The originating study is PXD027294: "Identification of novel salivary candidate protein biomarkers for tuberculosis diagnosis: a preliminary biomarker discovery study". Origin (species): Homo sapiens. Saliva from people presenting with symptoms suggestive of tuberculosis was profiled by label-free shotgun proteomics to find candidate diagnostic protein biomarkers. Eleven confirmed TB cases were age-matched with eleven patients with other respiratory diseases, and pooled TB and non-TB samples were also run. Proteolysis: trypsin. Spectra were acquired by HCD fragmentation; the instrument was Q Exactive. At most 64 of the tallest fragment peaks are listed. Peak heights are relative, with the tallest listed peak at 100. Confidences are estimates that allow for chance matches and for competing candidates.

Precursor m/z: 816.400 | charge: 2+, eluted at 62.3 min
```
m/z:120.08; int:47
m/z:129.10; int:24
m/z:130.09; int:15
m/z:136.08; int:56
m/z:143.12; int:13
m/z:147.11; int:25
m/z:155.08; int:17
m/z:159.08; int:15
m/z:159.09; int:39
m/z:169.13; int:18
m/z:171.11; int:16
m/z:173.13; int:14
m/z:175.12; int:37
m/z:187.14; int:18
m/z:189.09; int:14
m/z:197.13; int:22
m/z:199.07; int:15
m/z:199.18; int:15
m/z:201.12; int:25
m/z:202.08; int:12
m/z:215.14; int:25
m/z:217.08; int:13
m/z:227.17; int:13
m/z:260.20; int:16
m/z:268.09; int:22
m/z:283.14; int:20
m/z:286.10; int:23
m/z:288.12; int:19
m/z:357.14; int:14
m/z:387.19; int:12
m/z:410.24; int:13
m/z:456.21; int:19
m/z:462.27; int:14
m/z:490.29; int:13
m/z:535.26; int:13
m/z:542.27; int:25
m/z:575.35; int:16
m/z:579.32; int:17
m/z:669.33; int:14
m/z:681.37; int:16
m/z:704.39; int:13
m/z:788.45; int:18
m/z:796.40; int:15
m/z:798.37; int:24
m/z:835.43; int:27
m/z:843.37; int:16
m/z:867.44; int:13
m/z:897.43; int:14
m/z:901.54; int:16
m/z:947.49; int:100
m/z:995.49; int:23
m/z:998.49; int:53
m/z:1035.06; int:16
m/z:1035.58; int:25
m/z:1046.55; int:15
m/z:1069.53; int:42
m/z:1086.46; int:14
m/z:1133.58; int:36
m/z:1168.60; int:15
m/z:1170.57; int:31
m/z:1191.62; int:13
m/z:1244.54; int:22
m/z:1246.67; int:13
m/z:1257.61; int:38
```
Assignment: RSMSTAYMELSSLR
Est. probability: 99%
Mods: none | Explained intensity: 24% | Backbone bonds with an ion: 9 of 13 | From protein: Immunoglobulin heavy variable 1-45 (IGHV1-45, A0A0A0MS14) | Species: Homo sapiens | Measured neutral mass: 1630.785 Da | Cleavage: one end was not made by the enzyme
Matched peaks:
136.08: Y immonium
998.49: y8
1069.53: y9
1257.61: y11
175.12: y1
1170.57: y10
835.43: y7
575.35: y5
462.27: y4
535.26: y9^2
704.39: y6